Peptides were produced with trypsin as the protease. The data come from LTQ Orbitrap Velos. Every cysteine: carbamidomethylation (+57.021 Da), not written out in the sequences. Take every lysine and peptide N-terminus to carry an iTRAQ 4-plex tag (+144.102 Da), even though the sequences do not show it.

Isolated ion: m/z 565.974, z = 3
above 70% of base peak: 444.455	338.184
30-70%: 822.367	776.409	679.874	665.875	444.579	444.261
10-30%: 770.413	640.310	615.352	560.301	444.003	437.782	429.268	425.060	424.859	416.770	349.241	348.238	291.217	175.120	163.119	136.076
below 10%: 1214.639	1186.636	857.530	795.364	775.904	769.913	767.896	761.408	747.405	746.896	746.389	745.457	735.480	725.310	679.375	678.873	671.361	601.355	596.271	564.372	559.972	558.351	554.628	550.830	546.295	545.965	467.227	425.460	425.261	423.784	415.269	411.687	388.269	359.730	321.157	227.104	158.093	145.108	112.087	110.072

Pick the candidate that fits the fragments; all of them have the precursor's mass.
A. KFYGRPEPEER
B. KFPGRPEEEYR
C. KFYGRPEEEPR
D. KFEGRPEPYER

Chosen: B (KFPGRPEEEYR).

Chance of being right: 99%
Fragment annotation: imm R-NH3 = 112.09; imm Y = 136.08; y1-NH3 = 158.09; y1 = 175.12; int(PE) = 227.10; y2-NH3 = 321.16; y2 = 338.18; b4++ = 359.73; y6++ = 411.69; b5-NH3++ = 429.27; b5++ = 437.78; y3 = 467.23; b7++ = 550.83; precursor-H2O+++ = 559.97; precursor-NH3+++ = 560.30; b2 = 564.37; y4 = 596.27; b8++ = 615.35; y10++ = 640.31; b9-NH3++ = 671.36; b9++ = 679.87; y5 = 725.31; b10++ = 761.41; y6 = 822.37; b5-NH3 = 857.53